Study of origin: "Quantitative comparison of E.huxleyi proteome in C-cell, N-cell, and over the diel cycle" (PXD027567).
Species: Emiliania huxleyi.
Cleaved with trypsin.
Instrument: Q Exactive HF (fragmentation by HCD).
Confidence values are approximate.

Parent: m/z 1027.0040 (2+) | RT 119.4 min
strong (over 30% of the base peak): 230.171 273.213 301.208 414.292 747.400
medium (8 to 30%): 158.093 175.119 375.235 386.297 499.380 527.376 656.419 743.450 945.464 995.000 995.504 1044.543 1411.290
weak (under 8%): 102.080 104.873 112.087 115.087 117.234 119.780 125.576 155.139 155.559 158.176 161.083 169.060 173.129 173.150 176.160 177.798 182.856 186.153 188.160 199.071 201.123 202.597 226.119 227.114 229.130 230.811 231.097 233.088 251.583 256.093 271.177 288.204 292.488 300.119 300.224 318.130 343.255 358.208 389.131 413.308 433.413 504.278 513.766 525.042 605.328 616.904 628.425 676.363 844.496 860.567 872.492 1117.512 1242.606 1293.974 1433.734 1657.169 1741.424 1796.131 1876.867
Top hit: (+229.16)-ALIESEGDM(+15.99)DAATESLR, 0.99
Modified residues: a TMT 6/10/11-plex tag on the N-terminus and oxidation on M9; Molecular formula: C81[13C]4H142N21[15N]O34S; Calculated mass: 2051.9884 Da; Precursor mass error: +2.5 ppm; Bond coverage: 14 of 16; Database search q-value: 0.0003; Taxon: Emiliania huxleyi; Observed mass: 2051.993 Da
Ion assignments: 175.119 (y1), 288.204 (y2), 375.235 (y3), 504.278 (y4), 605.328 (y5), 676.363 (y6), 747.400 (y7), 301.208 (b1), 414.292 (b2), 527.376 (b3), 656.419 (b4), 743.450 (b5), 872.492 (b6), 1044.543 (b8), 158.093 (y1-NH3), 271.177 (y2-NH3), 358.208 (y3-NH3), 945.464 (y9-CH4SO), 1117.512 (y11-CH4SO), 1242.606 (b10-CH4SO), 273.213 (a1), 386.297 (a2), 499.380 (a3), 628.425 (a4), 844.496 (a6), 995.000 (prec-CH4SO^2), 173.129 (int SL-CO), 201.123 (int SL), 231.097 (int TE), 300.119 (int TES-H2O), 318.130 (int TES), 389.131 (int SEGD), 112.087 (imm. R-NH3), 230.171 (cleaved tag), 995.504 (prec-CH4SO^2+i)